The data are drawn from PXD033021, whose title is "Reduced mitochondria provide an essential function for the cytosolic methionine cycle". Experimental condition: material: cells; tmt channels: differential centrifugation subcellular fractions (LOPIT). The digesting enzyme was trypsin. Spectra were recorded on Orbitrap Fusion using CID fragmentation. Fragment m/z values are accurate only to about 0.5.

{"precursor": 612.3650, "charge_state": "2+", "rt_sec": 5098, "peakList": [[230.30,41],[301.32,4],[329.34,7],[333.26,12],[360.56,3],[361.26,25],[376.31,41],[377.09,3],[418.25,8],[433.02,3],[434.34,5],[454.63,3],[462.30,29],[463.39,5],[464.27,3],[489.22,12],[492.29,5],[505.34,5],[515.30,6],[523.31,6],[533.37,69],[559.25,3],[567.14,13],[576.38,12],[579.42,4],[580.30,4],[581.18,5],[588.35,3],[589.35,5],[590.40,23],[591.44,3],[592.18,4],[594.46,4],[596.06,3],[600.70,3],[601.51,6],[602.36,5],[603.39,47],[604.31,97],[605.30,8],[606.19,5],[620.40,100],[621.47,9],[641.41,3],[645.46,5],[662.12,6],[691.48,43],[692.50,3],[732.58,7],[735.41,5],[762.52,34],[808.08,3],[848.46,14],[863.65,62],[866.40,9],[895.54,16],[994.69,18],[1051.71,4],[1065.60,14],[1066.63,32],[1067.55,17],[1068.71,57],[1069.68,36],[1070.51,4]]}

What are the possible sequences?
(+229.16)-MTAAPFK(+229.16)
Chance of being right: 99%

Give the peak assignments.
333.26  a1
361.26  b1
376.31  y1
434.34  a2
462.30  b2
463.39  b2 13C
515.30  b3-H2O
523.31  y2
533.37  b3
576.38  a4
603.39  p-H2O²⁺
604.31  b4
605.30  b4 13C
620.40  y3
621.47  y3 13C
691.48  y4
692.50  y4 13C
762.52  y5
848.46  b6
863.65  y6